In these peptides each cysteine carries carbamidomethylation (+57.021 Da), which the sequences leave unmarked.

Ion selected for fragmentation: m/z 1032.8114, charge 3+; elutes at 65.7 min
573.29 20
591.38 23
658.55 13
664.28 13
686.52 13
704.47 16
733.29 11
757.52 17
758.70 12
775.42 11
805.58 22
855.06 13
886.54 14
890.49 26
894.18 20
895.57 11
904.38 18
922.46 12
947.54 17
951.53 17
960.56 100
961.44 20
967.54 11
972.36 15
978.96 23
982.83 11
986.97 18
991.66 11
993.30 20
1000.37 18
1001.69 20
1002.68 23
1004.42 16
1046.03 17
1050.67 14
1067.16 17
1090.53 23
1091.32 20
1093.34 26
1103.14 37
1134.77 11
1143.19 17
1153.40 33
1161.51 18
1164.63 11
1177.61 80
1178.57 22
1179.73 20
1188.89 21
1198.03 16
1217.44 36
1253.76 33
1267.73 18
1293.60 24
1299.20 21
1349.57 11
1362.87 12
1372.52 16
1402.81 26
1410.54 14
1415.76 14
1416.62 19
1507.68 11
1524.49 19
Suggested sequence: [Gln->pyro-Glu]-QIFEYQTACERDPANISAEDALDTVTR
Posterior probability: 99%
Other possibilities: n/a
PTMs: cyclisation to pyroglutamate on the N-terminus | Molecular formula: C131H202N36O49S | Calculated mass: 3095.4142 Da | Precursor error: -0.6 ppm | Matched intensity: 41% | Bonds covered: 12 of 26 | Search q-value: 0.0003 | Protein match: DUF4201 domain-containing protein (TCDM_00116, V5BXZ9) | Taxon: Trypanosoma cruzi | Neutral mass: 3095.412 Da | Order not shown by the fragments: Q1-Y5, T7-A8, R11-N15, A18-E19, D23-R27
Peak assignments: 573.29 y5-H2O, 591.38 y5, 664.28 b5, 704.47 y6, 775.42 y7, 890.49 y8, 904.38 b15^2, 922.46 y17^2, 960.56 b16^2, 986.97 y18^2, 1067.16 y19^2, 1090.53 y10, 1153.40 y21^2, 1161.51 b20^2, 1177.61 y11, 1178.57 y11 iso1, 1217.44 y22^2, 1253.76 b22^2, 1507.68 b12-NH3

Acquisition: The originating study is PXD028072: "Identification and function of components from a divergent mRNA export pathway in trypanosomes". Sample species: Trypanosoma cruzi Dm28c. Sample details: strain: Dm28c; genotype: wild type. The protein sample was treated with trypsin for digestion. Acquisition instrument: LTQ Orbitrap XL ETD. The fragment scans are low resolution (about ±0.5 m/z).